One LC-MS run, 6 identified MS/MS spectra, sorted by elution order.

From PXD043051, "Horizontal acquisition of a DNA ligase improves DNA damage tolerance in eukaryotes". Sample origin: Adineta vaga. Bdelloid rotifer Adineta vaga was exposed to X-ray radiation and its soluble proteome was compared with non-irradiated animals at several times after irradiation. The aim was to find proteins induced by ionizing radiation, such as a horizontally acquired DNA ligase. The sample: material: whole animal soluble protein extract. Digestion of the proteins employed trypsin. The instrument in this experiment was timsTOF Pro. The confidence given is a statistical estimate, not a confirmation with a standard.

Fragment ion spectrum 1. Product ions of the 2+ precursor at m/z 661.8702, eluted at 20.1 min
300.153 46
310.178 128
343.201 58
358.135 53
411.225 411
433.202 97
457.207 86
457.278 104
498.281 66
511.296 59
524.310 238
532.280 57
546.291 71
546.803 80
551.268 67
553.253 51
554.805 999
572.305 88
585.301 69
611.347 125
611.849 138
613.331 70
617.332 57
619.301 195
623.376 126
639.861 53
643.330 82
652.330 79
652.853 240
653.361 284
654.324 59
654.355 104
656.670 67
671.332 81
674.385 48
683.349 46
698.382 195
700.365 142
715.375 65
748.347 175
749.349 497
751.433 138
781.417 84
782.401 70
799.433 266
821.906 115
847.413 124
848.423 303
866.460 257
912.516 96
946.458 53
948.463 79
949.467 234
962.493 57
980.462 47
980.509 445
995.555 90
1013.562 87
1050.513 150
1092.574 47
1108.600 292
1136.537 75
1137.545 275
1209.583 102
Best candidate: TIKNDQVITYK - 0.99
Precursor error: +1.3 ppm
Peak annotations: [(310.178, "y2"), (358.135, "int(NDQ)"), (411.225, "y3"), (457.207, "int(NDQV)"), (457.278, "b4"), (498.281, "b9-H2O^2+"), (524.310, "y4"), (546.291, "y9-NH3^2+"), (554.805, "y9^2+"), (572.305, "b5"), (611.347, "y10^2+"), (611.849, "y10^2+ M+1"), (623.376, "y5"), (653.361, "precursor-NH3^2+"), (700.365, "b6"), (751.433, "y6"), (781.417, "b7-H2O"), (782.401, "b7-NH3"), (799.433, "b7"), (866.460, "y7"), (912.516, "b8"), (962.493, "y8-H2O"), (980.509, "y8"), (995.555, "b9-H2O"), (1013.562, "b9"), (1108.600, "y9")]
Probably co-isolated: IASTTVESVNDGK (2+, m/z 660.84): y4 433.202, y7 748.347, y8 847.413, y9 948.463

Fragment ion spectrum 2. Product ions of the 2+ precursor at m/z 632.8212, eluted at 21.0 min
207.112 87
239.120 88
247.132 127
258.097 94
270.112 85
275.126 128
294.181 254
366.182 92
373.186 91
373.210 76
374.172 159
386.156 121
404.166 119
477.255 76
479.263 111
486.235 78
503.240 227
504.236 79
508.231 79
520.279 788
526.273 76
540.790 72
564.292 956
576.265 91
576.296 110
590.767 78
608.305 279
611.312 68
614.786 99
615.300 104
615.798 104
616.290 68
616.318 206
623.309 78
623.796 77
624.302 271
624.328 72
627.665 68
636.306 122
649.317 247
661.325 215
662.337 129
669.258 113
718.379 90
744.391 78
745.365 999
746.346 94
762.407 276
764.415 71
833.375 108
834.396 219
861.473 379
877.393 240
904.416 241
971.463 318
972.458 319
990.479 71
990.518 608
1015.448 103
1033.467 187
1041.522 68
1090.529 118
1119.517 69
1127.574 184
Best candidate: HHEVLEPEFK - 0.99
Precursor error: +2.4 ppm
Peak annotations: [(247.132, "a2"), (275.126, "b2"), (294.181, "y2"), (373.186, "b6^2+"), (374.172, "int(PEF)"), (386.156, "b3-H2O"), (404.166, "b3"), (479.263, "int(HEVL)"), (486.235, "b8^2+"), (503.240, "b4"), (520.279, "y4"), (564.292, "y9^2+"), (616.318, "b5"), (624.302, "precursor-NH3^2+"), (649.317, "y5"), (744.391, "y6-H2O"), (745.365, "b6"), (762.407, "y6"), (861.473, "y7"), (971.463, "b8"), (972.458, "b8 M+1"), (990.518, "y8"), (1127.574, "y9")]

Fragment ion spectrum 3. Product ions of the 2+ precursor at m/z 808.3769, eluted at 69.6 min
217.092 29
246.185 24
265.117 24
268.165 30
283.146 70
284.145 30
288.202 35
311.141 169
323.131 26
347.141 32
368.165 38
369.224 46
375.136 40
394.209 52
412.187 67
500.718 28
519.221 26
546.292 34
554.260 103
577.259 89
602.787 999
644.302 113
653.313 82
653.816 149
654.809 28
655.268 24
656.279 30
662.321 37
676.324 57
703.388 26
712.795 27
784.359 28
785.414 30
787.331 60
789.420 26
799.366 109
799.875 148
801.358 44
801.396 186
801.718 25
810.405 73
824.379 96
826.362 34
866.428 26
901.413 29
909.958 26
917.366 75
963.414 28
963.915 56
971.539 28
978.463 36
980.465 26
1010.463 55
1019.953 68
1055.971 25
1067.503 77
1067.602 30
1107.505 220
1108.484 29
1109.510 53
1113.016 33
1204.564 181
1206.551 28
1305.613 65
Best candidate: FYTPPWYDEELR - 0.99
Precursor error: +2.3 ppm
Peak annotations: [(265.117, "int(YT)"), (283.146, "a2"), (288.202, "y2"), (311.141, "b2"), (412.187, "b3"), (546.292, "y4"), (554.260, "y8^2+"), (602.787, "y9^2+"), (644.302, "y10-H2O^2+"), (653.313, "y10^2+"), (799.366, "precursor-H2O^2+"), (799.875, "precursor-NH3^2+"), (824.379, "y6"), (1010.463, "y7"), (1107.505, "y8"), (1204.564, "y9"), (1305.613, "y10")]

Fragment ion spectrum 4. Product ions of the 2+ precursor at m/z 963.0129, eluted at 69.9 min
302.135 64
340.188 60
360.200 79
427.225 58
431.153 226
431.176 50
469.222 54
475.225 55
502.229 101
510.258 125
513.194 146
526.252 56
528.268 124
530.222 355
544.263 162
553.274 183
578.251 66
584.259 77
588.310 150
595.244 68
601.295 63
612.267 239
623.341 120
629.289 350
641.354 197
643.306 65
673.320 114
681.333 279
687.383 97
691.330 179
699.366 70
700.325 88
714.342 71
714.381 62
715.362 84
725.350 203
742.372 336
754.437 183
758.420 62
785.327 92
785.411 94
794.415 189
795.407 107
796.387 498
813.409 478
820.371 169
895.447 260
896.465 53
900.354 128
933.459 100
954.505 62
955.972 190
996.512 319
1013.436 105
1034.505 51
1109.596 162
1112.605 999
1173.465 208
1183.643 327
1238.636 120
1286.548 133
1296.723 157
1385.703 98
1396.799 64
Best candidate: NNSDVVLAPGSIAVLDQGR - 0.99
Precursor error: +5.1 ppm
Peak annotations: [(302.135, "int(SDV)"), (360.200, "y3"), (431.153, "b4"), (475.225, "y4"), (502.229, "a5"), (513.194, "b5-NH3"), (530.222, "b5"), (588.310, "y5"), (601.295, "a6"), (612.267, "b6-NH3"), (629.289, "b6"), (687.383, "y6"), (714.381, "a7"), (725.350, "b7-NH3"), (742.372, "b7"), (758.420, "y7"), (785.411, "a8"), (795.407, "b8-H2O"), (796.387, "b8-NH3"), (813.409, "b8"), (1112.605, "y11"), (1183.643, "y12"), (1238.636, "b13"), (1296.723, "y13")]
Probably co-isolated: PLESTIIC(cam)IDNSDFM(ox)R (2+, m/z 963.95): b3 340.188, y3 469.222, b5 528.268, b6 641.354, b7 754.437, y6 785.327, y7 900.354, y8 1013.436, y9 1173.465, y10 1286.548

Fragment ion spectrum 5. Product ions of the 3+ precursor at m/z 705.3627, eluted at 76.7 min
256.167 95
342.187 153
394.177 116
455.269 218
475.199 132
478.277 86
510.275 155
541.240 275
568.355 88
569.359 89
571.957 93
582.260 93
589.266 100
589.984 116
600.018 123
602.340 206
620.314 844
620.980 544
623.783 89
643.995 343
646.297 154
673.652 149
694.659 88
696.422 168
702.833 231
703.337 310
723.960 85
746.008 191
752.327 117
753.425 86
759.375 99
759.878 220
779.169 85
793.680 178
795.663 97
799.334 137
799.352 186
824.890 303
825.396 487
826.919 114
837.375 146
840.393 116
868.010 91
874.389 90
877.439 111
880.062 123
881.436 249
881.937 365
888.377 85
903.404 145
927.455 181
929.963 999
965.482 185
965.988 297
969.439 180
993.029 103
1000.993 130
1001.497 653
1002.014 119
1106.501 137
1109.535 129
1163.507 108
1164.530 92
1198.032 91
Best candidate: LAAPIMLLQGHEGEIFSC(cam)K - 0.99
Precursor error: -1.8 ppm
Peak annotations: [(256.167, "b3"), (342.187, "int(PIM)"), (394.177, "y3"), (455.269, "int(PIML)"), (541.240, "y4"), (568.355, "int(PIMLL)"), (582.260, "y10^2+"), (620.314, "y16^3+"), (643.995, "y17^3+"), (646.297, "y11^2+"), (702.833, "y12^2+"), (703.337, "y12^2+ M+1"), (759.375, "y13^2+"), (824.890, "y14^2+"), (825.396, "y14^2+ M+1"), (840.393, "y7"), (881.436, "y15^2+"), (881.937, "y15^2+ M+1"), (929.963, "y16^2+"), (965.482, "y17^2+"), (965.988, "y17^2+ M+1"), (969.439, "y8"), (1000.993, "y18^2+"), (1106.501, "y9"), (1163.507, "y10")]

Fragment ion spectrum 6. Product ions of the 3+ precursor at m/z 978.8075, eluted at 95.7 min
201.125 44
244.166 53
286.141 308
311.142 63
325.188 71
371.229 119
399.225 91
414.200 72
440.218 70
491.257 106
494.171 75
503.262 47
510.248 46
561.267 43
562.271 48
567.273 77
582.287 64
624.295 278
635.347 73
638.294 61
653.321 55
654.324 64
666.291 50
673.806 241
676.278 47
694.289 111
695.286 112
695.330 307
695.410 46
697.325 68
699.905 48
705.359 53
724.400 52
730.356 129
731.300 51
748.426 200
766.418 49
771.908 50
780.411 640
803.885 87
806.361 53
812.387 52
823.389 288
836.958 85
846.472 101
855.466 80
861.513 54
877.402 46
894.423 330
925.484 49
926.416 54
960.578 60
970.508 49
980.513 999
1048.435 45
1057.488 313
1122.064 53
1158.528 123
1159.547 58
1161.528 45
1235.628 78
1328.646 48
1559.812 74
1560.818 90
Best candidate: TVFGC(cam)EPEQVNALFALTYAQAGGGFMR - 0.90
Precursor error: +5.7 ppm
Peak annotations: [(201.125, "b2"), (494.171, "int(FGC(cam)E)"), (510.248, "y4"), (567.273, "y5"), (624.295, "y6"), (666.291, "a6"), (676.278, "b6-H2O"), (694.289, "b6"), (695.330, "y7"), (806.361, "y8-NH3"), (823.389, "y8"), (877.402, "y9-NH3"), (894.423, "y9"), (1048.435, "b9"), (1057.488, "y10"), (1158.528, "y11")]
Probably co-isolated: GIDIPNIDC(cam)VILYDLPK (2+, m/z 979.52): y2 244.166, b3 286.141, b4 399.225, y6 748.426, y7 861.513, y8 960.578, y10 1235.628, y13 1559.812